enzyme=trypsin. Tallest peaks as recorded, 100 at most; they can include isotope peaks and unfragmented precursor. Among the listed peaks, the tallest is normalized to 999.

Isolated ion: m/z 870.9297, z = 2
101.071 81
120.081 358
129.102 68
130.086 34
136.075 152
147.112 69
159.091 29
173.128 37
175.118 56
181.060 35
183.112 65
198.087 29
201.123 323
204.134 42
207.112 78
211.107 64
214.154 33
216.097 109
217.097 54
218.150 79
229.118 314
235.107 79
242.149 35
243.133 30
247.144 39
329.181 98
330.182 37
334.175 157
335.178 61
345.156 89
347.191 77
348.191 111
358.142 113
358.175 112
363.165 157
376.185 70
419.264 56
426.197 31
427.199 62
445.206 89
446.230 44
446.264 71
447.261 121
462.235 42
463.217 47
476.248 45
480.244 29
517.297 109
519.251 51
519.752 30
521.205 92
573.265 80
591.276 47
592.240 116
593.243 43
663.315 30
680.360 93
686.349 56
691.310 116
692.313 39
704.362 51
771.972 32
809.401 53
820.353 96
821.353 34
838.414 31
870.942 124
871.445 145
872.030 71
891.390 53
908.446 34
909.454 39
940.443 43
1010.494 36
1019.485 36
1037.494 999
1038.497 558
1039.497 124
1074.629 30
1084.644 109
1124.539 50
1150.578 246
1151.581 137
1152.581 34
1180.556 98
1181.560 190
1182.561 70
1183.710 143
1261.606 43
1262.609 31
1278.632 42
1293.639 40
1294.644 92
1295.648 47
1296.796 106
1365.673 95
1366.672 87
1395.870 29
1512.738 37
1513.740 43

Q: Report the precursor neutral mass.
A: From (m/z − 1.00728) × 2 we get 1739.845 Da.

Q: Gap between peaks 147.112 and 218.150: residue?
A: Gap: 71.038 | Match: alanine (A) | Residue mass: 71.037

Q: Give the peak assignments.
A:
147.112 → y1 +K
218.150 → y2 +A
347.191 → y3 +E
446.264 → y4 +V
517.297 → y5 +A
680.360 → y6 +Y
809.401 → y7 +E
940.443 → y8 +M
1037.494 → y9 +P
519.251 → y9^2+
1150.578 → y10 +L
1278.632 → y11 +Q
1365.673 → y12 +S
1512.738 → y13 +F
229.118 → b2 +EV
376.185 → b3 +F
463.217 → b4 +S
591.276 → b5 +Q
704.362 → b6 +L
129.102 → y1-18
130.086 → y1-17
329.181 → y3-18
1019.485 → y9-18
1261.606 → y11-17
211.107 → b2-18
358.175 → b3-18
445.206 → b4-18
573.265 → b5-18
686.349 → b6-18
201.123 → a2
348.191 → a3
198.087 → int. SQ-18
207.112 → int. FS-28
214.154 → int. QL-28
216.097 → int. SQ
217.097 → int. FS-18
235.107 → int. FS
242.149 → int. QL
247.144 → int. VF
334.175 → int. VFS
345.156 → int. FSQ-18
358.142 → int. PME
363.165 → int. FSQ
462.235 → int. VFSQ
476.248 → int. FSQL
521.205 → int. PMEY
592.240 → int. PMEYA
691.310 → int. PMEYAV
101.071 → immonium Q
120.081 → immonium F
136.075 → immonium Y
330.182 → y3-18 isotope
335.178 → int. VFS isotope
519.752 → y9^2+ isotope
593.243 → int. PMEYA isotope
692.313 → int. PMEYAV isotope
1038.497 → y9 isotope
1039.497 → y9 2nd isotope
1151.581 → y10 isotope
1152.581 → y10 2nd isotope
1262.609 → y11-17 isotope
1366.672 → y12 isotope
1513.740 → y13 isotope

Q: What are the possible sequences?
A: EVFSQLPMEYAVEAK [very strong, 99%]